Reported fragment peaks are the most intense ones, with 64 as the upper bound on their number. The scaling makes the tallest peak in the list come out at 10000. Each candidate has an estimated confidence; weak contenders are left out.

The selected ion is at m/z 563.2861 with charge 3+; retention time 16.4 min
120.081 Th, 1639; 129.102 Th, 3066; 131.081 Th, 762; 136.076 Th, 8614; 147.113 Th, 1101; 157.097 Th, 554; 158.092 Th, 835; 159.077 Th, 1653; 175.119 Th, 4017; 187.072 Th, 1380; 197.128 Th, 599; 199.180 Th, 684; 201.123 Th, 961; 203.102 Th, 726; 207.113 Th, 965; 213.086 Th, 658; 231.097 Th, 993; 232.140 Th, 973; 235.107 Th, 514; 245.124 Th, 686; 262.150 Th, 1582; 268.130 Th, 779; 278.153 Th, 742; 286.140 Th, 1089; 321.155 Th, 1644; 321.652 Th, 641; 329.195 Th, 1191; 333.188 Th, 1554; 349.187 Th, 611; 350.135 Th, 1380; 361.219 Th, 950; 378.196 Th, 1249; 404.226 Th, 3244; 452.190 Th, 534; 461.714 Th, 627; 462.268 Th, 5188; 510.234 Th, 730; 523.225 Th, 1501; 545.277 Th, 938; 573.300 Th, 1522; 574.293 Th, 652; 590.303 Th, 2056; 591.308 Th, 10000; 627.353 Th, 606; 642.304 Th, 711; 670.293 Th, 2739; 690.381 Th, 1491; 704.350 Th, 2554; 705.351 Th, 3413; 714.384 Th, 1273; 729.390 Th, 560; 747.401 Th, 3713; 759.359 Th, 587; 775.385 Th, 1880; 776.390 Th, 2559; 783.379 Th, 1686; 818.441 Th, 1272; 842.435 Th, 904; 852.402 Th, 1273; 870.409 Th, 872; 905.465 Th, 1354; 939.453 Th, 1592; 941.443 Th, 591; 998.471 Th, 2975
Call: AGEGHAFISAGVETVSR, probability 0.99
PTMs: none; Precursor error: +2.3 ppm; Matched intensity: 56%; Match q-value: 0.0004; Precursor neutral mass: 1686.836 Da; Order not fixed by the main ion series: A1-H5
Marked peaks:
120.081 Th, 1639 (imm F); 129.102 Th, 3066 (internal-GV-CO); 131.081 Th, 762 (internal-SA-CO); 136.076 Th, 8614 (unassigned); 147.113 Th, 1101 (unassigned); 157.097 Th, 554 (internal-GV); 158.092 Th, 835 (y(1)-NH3); 159.077 Th, 1653 (internal-SA); 175.119 Th, 4017 (y(1)); 187.072 Th, 1380 (internal-GE); 197.128 Th, 599 (unassigned); 199.180 Th, 684 (unassigned); 201.123 Th, 961 (internal-IS); 203.102 Th, 726 (internal-ET-CO); 207.113 Th, 965 (unassigned); 213.086 Th, 658 (internal-ET-H2O); 231.097 Th, 993 (internal-ET); 232.140 Th, 973 (unassigned); 235.107 Th, 514 (unassigned); 245.124 Th, 686 (y(2)-NH3); 262.150 Th, 1582 (y(2)); 268.130 Th, 779 (internal-GVE-H2O); 278.153 Th, 742 (unassigned); 286.140 Th, 1089 (internal-GVE); 321.155 Th, 1644 (unassigned); 321.652 Th, 641 (unassigned); 329.195 Th, 1191 (unassigned); 333.188 Th, 1554 (unassigned); 349.187 Th, 611 (unassigned); 350.135 Th, 1380 (unassigned); 361.219 Th, 950 (y(3)); 378.196 Th, 1249 (unassigned); 404.226 Th, 3244 (unassigned); 452.190 Th, 534 (b(5)); 461.714 Th, 627 (unassigned); 462.268 Th, 5188 (y(4)); 510.234 Th, 730 (unassigned); 523.225 Th, 1501 (b(6)); 545.277 Th, 938 (unassigned); 573.300 Th, 1522 (y(5)-H2O); 574.293 Th, 652 (unassigned); 590.303 Th, 2056 (unassigned); 591.308 Th, 10000 (y(5)); 627.353 Th, 606 (unassigned); 642.304 Th, 711 (unassigned); 670.293 Th, 2739 (b(7)); 690.381 Th, 1491 (y(6)); 704.350 Th, 2554 (unassigned); 705.351 Th, 3413 (unassigned); 714.384 Th, 1273 (unassigned); 729.390 Th, 560 (y(7)-H2O); 747.401 Th, 3713 (y(7)); 759.359 Th, 587 (unassigned); 775.385 Th, 1880 (unassigned); 776.390 Th, 2559 (unassigned); 783.379 Th, 1686 (b(8)); 818.441 Th, 1272 (y(8)); 842.435 Th, 904 (unassigned); 852.402 Th, 1273 (b(9)-H2O); 870.409 Th, 872 (b(9)); 905.465 Th, 1354 (y(9)); 939.453 Th, 1592 (unassigned); 941.443 Th, 591 (b(10)); 998.471 Th, 2975 (b(11))

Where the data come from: The sample was digested using trypsin. Spectra were acquired by HCD fragmentation; the instrument was Q Exactive HF.